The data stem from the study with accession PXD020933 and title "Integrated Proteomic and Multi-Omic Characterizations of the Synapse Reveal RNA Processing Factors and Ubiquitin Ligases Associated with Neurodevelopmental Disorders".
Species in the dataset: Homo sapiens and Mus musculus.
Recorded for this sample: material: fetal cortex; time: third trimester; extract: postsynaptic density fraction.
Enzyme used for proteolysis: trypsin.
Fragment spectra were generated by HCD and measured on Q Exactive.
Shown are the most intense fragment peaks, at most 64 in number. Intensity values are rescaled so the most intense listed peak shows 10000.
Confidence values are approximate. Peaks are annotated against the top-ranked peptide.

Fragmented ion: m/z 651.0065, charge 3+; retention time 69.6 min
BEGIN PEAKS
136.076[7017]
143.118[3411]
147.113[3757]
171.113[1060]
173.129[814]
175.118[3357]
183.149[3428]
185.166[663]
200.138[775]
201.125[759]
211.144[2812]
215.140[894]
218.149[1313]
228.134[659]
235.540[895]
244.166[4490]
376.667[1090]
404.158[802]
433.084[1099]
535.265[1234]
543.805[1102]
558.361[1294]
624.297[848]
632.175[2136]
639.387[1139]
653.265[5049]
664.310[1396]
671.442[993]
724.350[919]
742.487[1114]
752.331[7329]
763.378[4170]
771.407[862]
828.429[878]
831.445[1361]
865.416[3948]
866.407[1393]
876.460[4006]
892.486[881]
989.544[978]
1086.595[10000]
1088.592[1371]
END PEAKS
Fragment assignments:
y1+ +R 175.118
y4+ +SC[Carbamidomethyl]I 535.265
y5+ +E 664.310
y6+ +V 763.378
y7+ +I 876.460
y8+ +L 989.544
y9+ +P 1086.595
y9++ 543.805
b6+ 653.265
b7+ +V 752.331
b7++ 376.667
b8+ +I 865.416
internal-IP-CO 183.149
internal-QV-CO 200.138
internal-IP 211.144
internal-QV 228.134
Potential peptides:
1) HQDSGQVIPLIVESC[Carbamidomethyl]IR - very strong
Molecular formula: C83H139N25O27S; Calculated mass: 1949.9993 Da; Matched intensity: 55%; Bonds covered: 9 of 16; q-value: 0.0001; Measured neutral mass: 1949.998 Da; Order not fixed by the main ion series: H1-Q6, S14-I16